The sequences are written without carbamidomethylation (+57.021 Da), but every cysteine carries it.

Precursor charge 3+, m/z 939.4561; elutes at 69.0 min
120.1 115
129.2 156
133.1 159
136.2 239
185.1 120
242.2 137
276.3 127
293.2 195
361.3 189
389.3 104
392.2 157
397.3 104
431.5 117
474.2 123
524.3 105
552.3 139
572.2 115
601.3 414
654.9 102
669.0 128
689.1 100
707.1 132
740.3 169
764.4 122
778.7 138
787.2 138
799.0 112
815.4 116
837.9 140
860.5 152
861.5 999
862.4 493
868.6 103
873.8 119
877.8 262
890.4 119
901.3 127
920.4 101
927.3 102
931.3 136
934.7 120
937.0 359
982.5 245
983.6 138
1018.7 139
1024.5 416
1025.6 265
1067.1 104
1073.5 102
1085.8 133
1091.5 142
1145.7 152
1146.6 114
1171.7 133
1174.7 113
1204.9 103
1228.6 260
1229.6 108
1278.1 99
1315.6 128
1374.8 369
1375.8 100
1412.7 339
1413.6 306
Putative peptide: LLQEGQALEYVCPSGFYPYPVQ[Deamidated]TR
Conf.: 95%
Elemental formula: C129H190N30O39S
Calculated mass: 2815.3527 Da
Error: -2.2 ppm
Intensity explained: 46%
Backbone bonds with an ion: 11 of 23
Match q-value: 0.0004
Source protein: Complement factor B (CFB, P00751)
Taxon: Homo sapiens
Measured neutral mass: 2815.346 Da
Residues whose order the peaks leave open: L1-A7, L8-V11, P20-Q22, T23-R24
Ions assigned:
- y7, 861.5
- y7 M+1, 862.4
- y8, 1024.5
- y5, 601.3
- y12, 1412.7
- y12 M+1, 1413.6
- y8 M+1, 1025.6
- y10, 1228.6
- b9 or y16^2+, 982.5
- imm Y, 136.2
- b7, 740.3
- y13^2+, 787.2
- y9, 1171.7
- y12^2+, 707.1
- y11, 1315.6
- y2, 276.3
- y6, 764.4
- y7^2+, 431.5
- imm F, 120.1
- y10 M+1, 1229.6

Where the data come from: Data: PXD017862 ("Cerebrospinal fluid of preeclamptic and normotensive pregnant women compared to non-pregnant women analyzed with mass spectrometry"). The analysed material came from Homo sapiens. Sample conditions: material: cerebrospinal fluid. For digestion, trypsin was used. Instrument: Orbitrap Fusion Lumos (fragmentation by HCD). The fragment scans are low resolution (about ±0.5 m/z).